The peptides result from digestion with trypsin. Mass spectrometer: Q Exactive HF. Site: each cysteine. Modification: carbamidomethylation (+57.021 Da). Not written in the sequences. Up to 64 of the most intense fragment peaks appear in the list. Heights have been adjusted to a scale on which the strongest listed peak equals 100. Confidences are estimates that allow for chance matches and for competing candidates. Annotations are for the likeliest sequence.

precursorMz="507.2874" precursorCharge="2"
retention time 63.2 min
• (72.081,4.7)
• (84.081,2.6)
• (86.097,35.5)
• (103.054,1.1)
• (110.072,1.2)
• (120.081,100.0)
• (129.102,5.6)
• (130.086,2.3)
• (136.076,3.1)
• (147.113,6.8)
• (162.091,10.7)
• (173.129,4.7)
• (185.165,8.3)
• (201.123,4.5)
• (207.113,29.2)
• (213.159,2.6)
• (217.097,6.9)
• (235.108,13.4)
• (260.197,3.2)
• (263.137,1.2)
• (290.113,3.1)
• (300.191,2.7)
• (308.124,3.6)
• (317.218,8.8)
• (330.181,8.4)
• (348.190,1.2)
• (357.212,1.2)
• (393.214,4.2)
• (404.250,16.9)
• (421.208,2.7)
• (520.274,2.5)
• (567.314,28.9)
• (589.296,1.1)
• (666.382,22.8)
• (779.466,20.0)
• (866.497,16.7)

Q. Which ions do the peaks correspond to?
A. y1 (147.113) | y2 (260.197) | y3 (317.218) | y4 (404.250) | y5 (567.314) | y6 (666.382) | y7 (779.466) | y8 (866.497) | b2 (235.108) | b3 (348.190) | y1-18 (129.102) | y1-17 (130.086) | y3-17 (300.191) | b2-18 (217.097) | b3-18 (330.181) | a2 (207.113) | internal-SL-28 (173.129) | internal-LV-28 (185.165) | internal-SL (201.123) | internal-LV (213.159) | internal-VY (263.137) | internal-YSG-18 (290.113) | internal-YSG (308.124) | internal-YSGL (421.208) | V immonium (72.081) | K-17 immonium (84.081) | L/I immonium (86.097) | F immonium (120.081) | Y immonium (136.076)

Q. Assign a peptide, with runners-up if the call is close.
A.
  FSLVYSGLK	high, 99%

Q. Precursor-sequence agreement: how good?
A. theoretical_mz=507.2869; error=+0.9 ppm.

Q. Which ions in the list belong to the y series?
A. y1, y2, y3, y4, y5, y6, y7 and y8.

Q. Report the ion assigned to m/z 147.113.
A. The peak at m/z 147.113 is the ion y1, which here means the last residue (K), charge 1+.

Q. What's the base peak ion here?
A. Peak m/z 120.081 -> F immonium: the immonium ion of phenylalanine.